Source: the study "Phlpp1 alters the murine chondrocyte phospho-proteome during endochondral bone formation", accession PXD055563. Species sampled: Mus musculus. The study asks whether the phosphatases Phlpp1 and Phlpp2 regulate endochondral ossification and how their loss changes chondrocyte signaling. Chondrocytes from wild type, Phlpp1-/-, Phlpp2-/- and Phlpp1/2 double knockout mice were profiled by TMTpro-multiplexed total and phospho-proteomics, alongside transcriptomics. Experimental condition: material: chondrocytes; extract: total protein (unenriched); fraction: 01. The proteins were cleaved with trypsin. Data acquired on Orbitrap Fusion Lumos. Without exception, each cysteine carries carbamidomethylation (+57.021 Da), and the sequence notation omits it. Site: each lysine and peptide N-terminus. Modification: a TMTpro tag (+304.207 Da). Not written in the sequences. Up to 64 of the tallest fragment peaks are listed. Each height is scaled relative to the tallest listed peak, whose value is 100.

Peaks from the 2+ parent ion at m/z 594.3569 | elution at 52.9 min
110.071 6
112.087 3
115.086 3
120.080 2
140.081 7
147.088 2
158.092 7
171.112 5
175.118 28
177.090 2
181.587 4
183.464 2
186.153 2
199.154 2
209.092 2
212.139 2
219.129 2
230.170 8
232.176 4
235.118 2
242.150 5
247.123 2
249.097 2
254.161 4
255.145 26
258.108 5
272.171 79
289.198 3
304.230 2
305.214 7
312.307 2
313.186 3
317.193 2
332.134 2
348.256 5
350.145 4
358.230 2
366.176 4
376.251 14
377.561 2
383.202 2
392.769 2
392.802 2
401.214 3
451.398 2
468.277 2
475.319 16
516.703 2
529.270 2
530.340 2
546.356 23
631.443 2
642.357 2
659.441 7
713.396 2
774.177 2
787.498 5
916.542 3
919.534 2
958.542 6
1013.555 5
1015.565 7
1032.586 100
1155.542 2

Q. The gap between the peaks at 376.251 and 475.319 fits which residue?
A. The distance between the peaks is 99.068, which fits the residue mass of valine (V), 99.068.

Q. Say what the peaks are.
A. 175.118 is y1+ +R, 272.171 is y2+ +P, 401.214 is y3+ +E, 529.270 is y4+ +Q, 642.357 is y5+ +L, 713.396 is y6+ +A, 376.251 is b1+ +A, 475.319 is b2+ +V, 546.356 is b3+ +A, 659.441 is b4+ +L, 787.498 is b5+ +Q, 916.542 is b6+ +E, 158.092 is y1-NH3+, 254.161 is y2-H2O+, 255.145 is y2-NH3+, 383.202 is y3-H2O+, 348.256 is a1+, 631.443 is a4+, 171.112 is int(VA), 242.150 is int(LQ), 258.108 is int(QE), 313.186 is int(ALQ), 112.087 is immonium R-NH3, 305.214 is tag ion

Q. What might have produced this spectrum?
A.
- AVALQEPR, probability 99%